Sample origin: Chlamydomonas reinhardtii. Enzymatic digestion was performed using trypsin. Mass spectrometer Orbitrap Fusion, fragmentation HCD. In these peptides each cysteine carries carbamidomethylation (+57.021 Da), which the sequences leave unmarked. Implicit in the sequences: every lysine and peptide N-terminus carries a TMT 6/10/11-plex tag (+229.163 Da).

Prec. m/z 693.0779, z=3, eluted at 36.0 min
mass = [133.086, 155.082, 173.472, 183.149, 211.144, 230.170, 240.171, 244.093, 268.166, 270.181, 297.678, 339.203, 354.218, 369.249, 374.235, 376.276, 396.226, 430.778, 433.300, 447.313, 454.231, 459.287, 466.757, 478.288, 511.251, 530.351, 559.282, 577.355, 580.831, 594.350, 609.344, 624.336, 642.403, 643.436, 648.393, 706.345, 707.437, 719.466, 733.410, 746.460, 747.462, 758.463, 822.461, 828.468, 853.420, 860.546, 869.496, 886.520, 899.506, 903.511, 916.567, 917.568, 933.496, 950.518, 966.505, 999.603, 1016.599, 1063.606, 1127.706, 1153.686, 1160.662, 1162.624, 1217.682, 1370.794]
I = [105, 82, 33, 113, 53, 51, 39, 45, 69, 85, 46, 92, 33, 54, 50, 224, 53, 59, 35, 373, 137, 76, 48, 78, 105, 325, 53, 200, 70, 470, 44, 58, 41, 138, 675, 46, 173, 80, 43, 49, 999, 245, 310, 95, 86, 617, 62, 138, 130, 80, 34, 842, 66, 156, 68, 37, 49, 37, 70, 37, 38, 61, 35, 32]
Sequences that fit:
#1 TFVAVLGPLQDIM[Oxidation]AK | 0.99
Calculated monoisotopic mass: 2076.2059 Da | Share of listed intensity explained: 83% | Bond coverage: 13 of 14 | Source protein: cGMP-dependent protein kinase (CHLRE_12g493250v5, A8JDQ7) | Organism: Chlamydomonas reinhardtii | Precursor neutral mass: 2076.212 Da
What each peak is: 155.082 [int GP], 183.149 [int PL-CO], 211.144 [int PL], 230.170 [tag ion], 244.093 [int QD], 268.166 [int LGP], 270.181 [int VAV], 297.678 [y3++], 339.203 [int PLQ], 354.218 [y4++], 376.276 [y1], 396.226 [int GPLQ], 447.313 [y2], 454.231 [int PLQD], 466.757 [y6-H2O++], 478.288 [b2], 530.351 [y3-CH4SO], 577.355 [b3], 580.831 [y8++], 594.350 [y3], 609.344 [y9++], 643.436 [y4-CH4SO], 648.393 [b4], 707.437 [y4], 719.466 [a5], 747.462 [b5], 758.463 [y5-CH4SO], 822.461 [y5], 860.546 [b6], 886.520 [y6-CH4SO], 917.568 [b7], 933.496 [y6-NH3], 950.518 [y6], 999.603 [y7-CH4SO], 1063.606 [y7], 1127.706 [b9], 1153.686 [y9-CH4SO], 1160.662 [y8], 1217.682 [y9], 1370.794 [b11]